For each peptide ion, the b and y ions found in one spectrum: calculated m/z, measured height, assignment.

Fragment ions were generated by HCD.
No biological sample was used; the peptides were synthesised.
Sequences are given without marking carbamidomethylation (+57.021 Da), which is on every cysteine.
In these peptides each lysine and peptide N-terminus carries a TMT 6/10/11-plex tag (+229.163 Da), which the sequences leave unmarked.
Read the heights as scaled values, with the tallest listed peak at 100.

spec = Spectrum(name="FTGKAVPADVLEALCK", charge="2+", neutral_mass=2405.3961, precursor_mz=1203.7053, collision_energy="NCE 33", ms2={376.276: (33, "y1"), 377.239: (10, "b1"), 478.286: (8, "b2"), 535.308: (5, "b3"), 536.306: (42, "y2"), 615.884: (1, "b8++"), 649.390: (24, "y3"), 673.398: (17, "b9++"), 720.428: (32, "y4"), 722.932: (9, "b10++"), 779.474: (8, "b11++"), 843.995: (17, "b12++"), 849.470: (16, "y5"), 879.514: (15, "b13++"), 892.566: (46, "b4"), 936.056: (4, "b14++"), 962.554: (18, "y6"), 963.603: (73, "b5"), 965.066: (9, "y14++"), 1015.590: (17, "y15++"), 1016.071: (10, "b15++"), 1061.623: (40, "y7"), 1062.671: (98, "b6"), 1176.650: (7, "y8"), 1230.761: (4, "b8"), 1247.687: (4, "y9"), 1344.740: (100, "y10"), 1345.788: (68, "b9"), 1443.808: (16, "y11"), 1444.856: (13, "b10"), 1514.845: (12, "y12"), 1557.940: (6, "b11"), 1686.983: (10, "b12"), 1758.020: (6, "b13"), 1871.104: (5, "b14"), 1872.103: (3, "y13"), 1929.124: (2, "y14")})

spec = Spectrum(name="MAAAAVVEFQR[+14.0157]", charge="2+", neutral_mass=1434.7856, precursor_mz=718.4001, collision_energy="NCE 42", ms2={189.135: (87, "y1"), 317.193: (7, "y2"), 361.211: (54, "b1"), 432.248: (42, "b2"), 464.262: (30, "y3"), 503.285: (39, "b3"), 574.322: (53, "b4"), 593.304: (4, "y4"), 645.359: (100, "b5"), 692.373: (6, "y5"), 744.428: (64, "b6"), 791.441: (4, "y6"), 843.496: (17, "b7"), 862.478: (6, "y7"), 933.515: (9, "y8"), 972.539: (14, "b8"), 1004.552: (10, "y9"), 1075.589: (15, "y10")})

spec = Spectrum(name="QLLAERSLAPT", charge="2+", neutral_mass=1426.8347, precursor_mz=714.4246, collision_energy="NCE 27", ms2={217.118: (72, "y2"), 288.155: (10, "y3"), 358.229: (41, "b1"), 470.793: (13, "b6++"), 471.313: (32, "b2"), 514.309: (9, "b7++"), 570.851: (28, "b8++"), 584.397: (26, "b3"), 606.369: (100, "b9++"), 644.373: (18, "y6"), 654.896: (34, "b10++"), 784.477: (20, "b5"), 844.452: (31, "y8"), 957.536: (27, "y9"), 1070.620: (43, "y10"), 1140.694: (16, "b8"), 1211.731: (61, "b9")})

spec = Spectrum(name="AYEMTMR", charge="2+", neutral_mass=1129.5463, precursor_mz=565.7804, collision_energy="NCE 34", ms2={175.119: (100, "y1"), 301.207: (34, "b1"), 306.159: (8, "y2"), 407.207: (4, "y3"), 464.271: (23, "b2"), 538.248: (44, "y4"), 593.313: (85, "b3"), 667.290: (11, "y5"), 724.354: (58, "b4"), 825.401: (82, "b5"), 830.354: (31, "y6"), 956.442: (27, "b6")})

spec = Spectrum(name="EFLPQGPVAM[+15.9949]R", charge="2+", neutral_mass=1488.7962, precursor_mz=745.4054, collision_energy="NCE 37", ms2={175.119: (30, "y1"), 359.213: (74, "b1"), 436.226: (2, "y8++"), 506.281: (90, "b2"), 619.365: (100, "b3"), 646.334: (2, "y6"), 716.418: (4, "b4"), 774.393: (1, "y7"), 844.477: (20, "b5"), 871.445: (6, "y8"), 901.498: (31, "b6"), 984.530: (1, "y9"), 998.551: (1, "b7"), 1097.619: (5, "b8"), 1131.598: (1, "y10"), 1168.656: (4, "b9")})

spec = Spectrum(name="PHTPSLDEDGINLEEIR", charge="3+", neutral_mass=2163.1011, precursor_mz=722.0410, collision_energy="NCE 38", ms2={175.119: (41, "y1"), 232.645: (17, "b2++"), 283.168: (28, "b3++"), 288.203: (57, "y2"), 327.223: (2, "b1"), 331.695: (8, "b4++"), 375.211: (54, "b5++"), 417.246: (25, "y3"), 431.753: (6, "b6++"), 464.282: (80, "b2"), 489.266: (55, "b7++"), 546.288: (34, "y4"), 553.788: (11, "b8++"), 565.330: (100, "b3"), 611.301: (18, "b9++"), 639.812: (24, "b10++"), 659.372: (31, "y5"), 662.382: (2, "b4"), 749.414: (20, "b5"), 753.375: (2, "b12++"), 773.415: (86, "y6"), 800.397: (2, "y14++"), 862.498: (8, "b6"), 886.499: (13, "y7"), 943.521: (47, "y8"), 977.525: (11, "b7"), 1058.548: (21, "y9"), 1106.568: (3, "b8"), 1187.590: (14, "y10"), 1221.595: (3, "b9"), 1278.616: (7, "b10"), 1302.617: (14, "y11"), 1415.701: (3, "y12"), 1502.733: (2, "y13")})

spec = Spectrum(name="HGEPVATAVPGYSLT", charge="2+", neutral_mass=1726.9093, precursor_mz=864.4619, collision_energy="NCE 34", ms2={233.150: (7, "y2"), 320.182: (1, "y3"), 367.229: (27, "b1"), 424.251: (7, "b2"), 461.253: (25, "b7++"), 483.245: (3, "y4"), 496.772: (18, "b8++"), 546.306: (4, "b9++"), 553.293: (85, "b3"), 637.319: (82, "y6"), 650.346: (6, "b4"), 736.388: (3, "y7"), 749.414: (24, "b5"), 820.451: (22, "b6"), 921.499: (21, "b7"), 992.536: (84, "b8"), 1091.605: (100, "b9"), 1245.679: (3, "b11")})

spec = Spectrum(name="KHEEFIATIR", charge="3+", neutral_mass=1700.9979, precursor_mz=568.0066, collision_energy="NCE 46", ms2={175.119: (100, "y1"), 287.190: (5, "y5++"), 288.203: (11, "y2"), 294.218: (8, "b1++"), 362.747: (10, "b2++"), 389.251: (6, "y3"), 427.268: (24, "b3++"), 460.288: (13, "y4"), 491.790: (66, "b4++"), 565.324: (42, "b5++"), 573.372: (7, "y5"), 587.428: (7, "b1"), 621.866: (8, "b6++"), 657.385: (3, "b7++"), 720.440: (14, "y6"), 849.483: (11, "y7"), 978.525: (15, "y8"), 982.572: (3, "b4"), 1115.584: (10, "y9"), 1129.641: (3, "b5")})

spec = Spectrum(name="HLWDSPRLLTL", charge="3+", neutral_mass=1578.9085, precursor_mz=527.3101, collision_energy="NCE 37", ms2={132.102: (24, "y1"), 184.118: (6, "b1++"), 233.150: (20, "y2"), 240.660: (3, "b2++"), 333.700: (18, "b3++"), 367.229: (100, "b1"), 391.213: (30, "b4++"), 434.729: (6, "b5++"), 480.313: (75, "b2"), 561.306: (36, "b7++"), 615.419: (3, "y5"), 617.848: (26, "b8++"), 666.393: (5, "b3"), 674.390: (36, "b9++"), 712.472: (24, "y6"), 724.914: (13, "b10++"), 781.419: (21, "b4"), 799.504: (35, "y7"), 868.451: (5, "b5"), 914.531: (36, "y8"), 1100.610: (6, "y9")})

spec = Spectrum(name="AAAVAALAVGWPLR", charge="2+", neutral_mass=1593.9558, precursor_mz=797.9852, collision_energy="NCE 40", ms2={175.119: (61, "y1"), 288.203: (9, "y2"), 301.207: (80, "b1"), 372.244: (79, "b2"), 385.256: (36, "y3"), 443.282: (100, "b3"), 542.350: (56, "b4"), 571.335: (10, "y4"), 613.387: (55, "b5"), 628.357: (15, "y5"), 684.424: (76, "b6"), 727.425: (9, "y6"), 797.508: (37, "b7"), 868.545: (31, "b8"), 911.546: (10, "y8"), 967.614: (8, "b9"), 982.583: (13, "y9"), 1024.635: (10, "b10"), 1053.620: (28, "y10"), 1152.689: (15, "y11"), 1223.726: (14, "y12"), 1294.763: (19, "y13")})

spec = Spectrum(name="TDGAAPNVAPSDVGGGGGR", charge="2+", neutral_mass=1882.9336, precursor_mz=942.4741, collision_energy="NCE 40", ms2={175.119: (14, "y1"), 232.140: (2, "y2"), 289.162: (3, "y3"), 331.218: (15, "b1"), 346.183: (4, "y4"), 403.205: (7, "y5"), 446.245: (53, "b2"), 460.226: (14, "y6"), 503.266: (34, "b3"), 559.295: (100, "y7"), 574.303: (65, "b4"), 645.341: (51, "b5"), 674.322: (6, "y8"), 742.393: (2, "b6"), 761.354: (3, "y9"), 856.436: (27, "b7"), 858.406: (27, "y10"), 929.444: (15, "y11"), 955.505: (11, "b8"), 1026.542: (7, "b9"), 1028.512: (6, "y12"), 1142.555: (4, "y13"), 1239.608: (28, "y14"), 1310.645: (7, "y15"), 1325.653: (2, "b12"), 1381.682: (2, "y16"), 1438.703: (20, "y17"), 1553.730: (2, "y18")})

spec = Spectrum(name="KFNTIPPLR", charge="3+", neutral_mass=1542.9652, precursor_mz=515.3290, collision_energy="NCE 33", ms2={175.119: (57, "y1"), 241.658: (4, "y4++"), 288.203: (14, "y2"), 294.218: (11, "b1++"), 367.752: (6, "b2++"), 385.256: (4, "y3"), 424.773: (20, "b3++"), 475.297: (69, "b4++"), 482.309: (50, "y4"), 531.839: (100, "b5++"), 580.366: (10, "b6++"), 587.428: (2, "b1"), 595.393: (7, "y5"), 628.892: (2, "b7++"), 685.434: (10, "b8++"), 696.440: (16, "y6"), 810.483: (5, "y7"), 848.539: (1, "b3"), 949.587: (3, "b4"), 957.552: (5, "y8"), 1062.671: (7, "b5")})